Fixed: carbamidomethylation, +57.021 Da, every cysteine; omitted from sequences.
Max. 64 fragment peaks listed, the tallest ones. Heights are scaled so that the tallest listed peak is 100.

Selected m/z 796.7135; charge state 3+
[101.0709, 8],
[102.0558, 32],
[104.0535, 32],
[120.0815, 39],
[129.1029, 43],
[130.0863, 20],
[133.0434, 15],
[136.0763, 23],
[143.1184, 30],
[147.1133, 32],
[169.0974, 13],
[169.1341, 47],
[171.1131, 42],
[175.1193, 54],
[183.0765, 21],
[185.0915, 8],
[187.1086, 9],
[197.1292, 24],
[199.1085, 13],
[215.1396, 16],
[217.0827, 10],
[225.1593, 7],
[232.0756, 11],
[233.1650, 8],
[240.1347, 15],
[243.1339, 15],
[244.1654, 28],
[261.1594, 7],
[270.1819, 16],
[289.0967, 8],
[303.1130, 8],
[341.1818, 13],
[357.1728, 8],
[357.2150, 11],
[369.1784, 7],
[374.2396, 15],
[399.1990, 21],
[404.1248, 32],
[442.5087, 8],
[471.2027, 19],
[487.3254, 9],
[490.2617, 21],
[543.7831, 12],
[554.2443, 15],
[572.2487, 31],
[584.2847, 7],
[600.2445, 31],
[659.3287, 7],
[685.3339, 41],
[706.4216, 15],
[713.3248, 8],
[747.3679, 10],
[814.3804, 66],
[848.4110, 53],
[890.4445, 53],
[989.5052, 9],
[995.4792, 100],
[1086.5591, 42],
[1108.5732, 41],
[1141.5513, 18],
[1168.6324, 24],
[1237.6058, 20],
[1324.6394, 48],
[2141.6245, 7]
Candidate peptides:
1. TPAACAIELEMDPVCQDIQVK, almost certain
PTMs: only the fixed ones | Elemental formula: C100H166N26O35S3 | Calculated mass: 2387.1171 Da | Bond coverage: 11 of 20 | Neutral mass: 2387.119 Da | Order not fixed by the main ion series: T1-P2, C5-A6, L9-D12, C15-D17, Q19-V20
Peak annotations: 101.0709 -> imm Q | 102.0558 -> imm E | 104.0535 -> imm M | 129.1029 -> y1-H2O | 130.0863 -> y1-NH3 | 133.0434 -> imm C(cam) | 147.1133 -> y1 | 171.1131 -> a2 | 199.1085 -> b2 | 240.1347 -> internal-PAA | 244.1654 -> y4(2+) | 303.1130 -> internal-AAC | 341.1818 -> b4 | 357.2150 -> y3-NH3 | 374.2396 -> y3 | 404.1248 -> internal-CQD | 471.2027 -> internal-PAACA | 487.3254 -> y4 | 543.7831 -> y9(2+) | 554.2443 -> b6-H2O | 572.2487 -> b6 | 584.2847 -> internal-PAACAI | 600.2445 -> internal-PVCQD | 685.3339 -> b7 | 713.3248 -> internal-PVCQDI | 814.3804 -> b8 | 890.4445 -> y7 | 989.5052 -> y8 | 1086.5591 -> y9
Another precursor seems to contribute: GLVSEIFTQESIDR, 2+, precursor 797.41. Ions: 175.1193 -> y1 | 270.1819 -> b3 | 490.2617 -> y4 | 747.3679 -> y6 | 848.4110 -> y7 | 995.4792 -> y8 | 1237.6058 -> y10 | 1324.6394 -> y11

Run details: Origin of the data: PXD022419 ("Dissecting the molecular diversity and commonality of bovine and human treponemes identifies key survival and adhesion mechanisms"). The sample: material: cell pellet. Protease: trypsin. What were the spectra measured on? Q Exactive.